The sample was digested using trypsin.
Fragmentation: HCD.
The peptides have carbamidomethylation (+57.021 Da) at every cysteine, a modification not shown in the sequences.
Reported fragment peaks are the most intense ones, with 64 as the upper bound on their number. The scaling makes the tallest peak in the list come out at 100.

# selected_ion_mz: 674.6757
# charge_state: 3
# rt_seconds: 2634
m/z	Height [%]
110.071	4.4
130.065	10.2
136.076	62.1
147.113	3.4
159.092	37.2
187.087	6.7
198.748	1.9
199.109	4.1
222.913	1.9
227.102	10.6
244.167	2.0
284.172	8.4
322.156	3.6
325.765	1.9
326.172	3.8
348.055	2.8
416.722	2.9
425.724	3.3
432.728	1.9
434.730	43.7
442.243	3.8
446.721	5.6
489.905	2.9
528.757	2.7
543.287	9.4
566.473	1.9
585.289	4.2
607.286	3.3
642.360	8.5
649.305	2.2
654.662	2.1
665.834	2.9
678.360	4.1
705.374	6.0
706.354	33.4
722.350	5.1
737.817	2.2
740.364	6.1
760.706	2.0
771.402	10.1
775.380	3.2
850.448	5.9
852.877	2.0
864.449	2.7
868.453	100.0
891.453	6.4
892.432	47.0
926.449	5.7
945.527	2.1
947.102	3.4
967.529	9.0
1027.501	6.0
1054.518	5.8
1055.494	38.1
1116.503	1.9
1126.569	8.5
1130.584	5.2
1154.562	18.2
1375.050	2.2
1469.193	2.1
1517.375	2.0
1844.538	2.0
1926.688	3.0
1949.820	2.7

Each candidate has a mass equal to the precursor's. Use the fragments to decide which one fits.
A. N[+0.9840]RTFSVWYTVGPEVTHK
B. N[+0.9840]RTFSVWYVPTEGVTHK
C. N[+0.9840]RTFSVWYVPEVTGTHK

Final answer: C, N[+0.9840]RTFSVWYVPEVTGTHK. The matched b and y ions number 9 for A, 13 for B and 17 for C.

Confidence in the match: 99%
Fragment assignments:
868.45: y8+
136.08: imm. Y
892.43: b7+
434.73: y8++
1055.49: b8+
159.09: imm. W
706.35: b6+
1154.56: b9+
227.10: internal PE
771.40: y7+
543.29: y5+
967.53: y9+
642.36: y6+
1126.57: a9+
284.17: y2+
740.36: b12++
1027.50: a8+
850.45: y8-H2O+
446.72: b7++
1130.58: y10+
110.07: imm. H
585.29: internal PEVTGT
678.36: a6+
199.11: internal PE-CO
326.17: internal VPE
442.24: y4+
147.11: y1+
607.29: b5+
425.72: y8-H2O++